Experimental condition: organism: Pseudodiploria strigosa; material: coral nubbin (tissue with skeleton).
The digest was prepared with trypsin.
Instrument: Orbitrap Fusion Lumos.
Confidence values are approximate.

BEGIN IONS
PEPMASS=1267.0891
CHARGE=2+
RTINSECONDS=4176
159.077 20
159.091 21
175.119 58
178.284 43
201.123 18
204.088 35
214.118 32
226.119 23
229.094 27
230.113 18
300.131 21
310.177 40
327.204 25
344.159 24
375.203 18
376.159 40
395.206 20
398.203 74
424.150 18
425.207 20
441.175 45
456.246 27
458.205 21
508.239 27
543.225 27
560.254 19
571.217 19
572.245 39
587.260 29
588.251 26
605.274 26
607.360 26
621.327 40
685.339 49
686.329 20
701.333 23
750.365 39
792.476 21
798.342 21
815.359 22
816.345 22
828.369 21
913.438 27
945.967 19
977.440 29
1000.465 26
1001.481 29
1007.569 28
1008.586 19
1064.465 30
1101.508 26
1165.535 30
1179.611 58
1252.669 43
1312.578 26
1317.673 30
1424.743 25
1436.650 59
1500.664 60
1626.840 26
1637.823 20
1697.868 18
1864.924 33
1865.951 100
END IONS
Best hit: SAANNFLDSISTFTSYELM[Oxidation]DYK 90%
PTMs: oxidation on M19 | Chemical formula: C112H165N25O40S | Theoretical neutral mass: 2532.1366 Da | Precursor mass error: +10.7 ppm | Explained intensity: 39% | Bonds covered: 14 of 21 | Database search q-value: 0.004 | Neutral mass: 2532.164 Da | Stretches of unproven order: S1-A2, L7-I10, S11-T12, Y16-E17, Y21-K22
Fragment annotation: {"y2 +YK": 310.177, "y3 +D": 425.207, "y4 +M[Oxidation]": 572.245, "y5 +L": 685.339, "y7 +YE": 977.440, "y8 +S": 1064.465, "y9 +T": 1165.535, "y10 +F": 1312.578, "y12 +ST": 1500.664, "b2 +SA": 159.077, "b3 +A": 230.113, "b4 +N": 344.159, "b5 +N": 458.205, "b6 +F": 605.274, "y5-64": 621.327, "y7-64": 913.438, "y8-64": 1000.465, "b5-17": 441.175, "b6-18": 587.260, "b6-17": 588.251, "b7-17": 701.333, "b8-18": 815.359, "b8-17": 816.345, "internal ANN": 300.131, "internal NFL": 375.203, "internal LM[Oxidation]D": 376.159}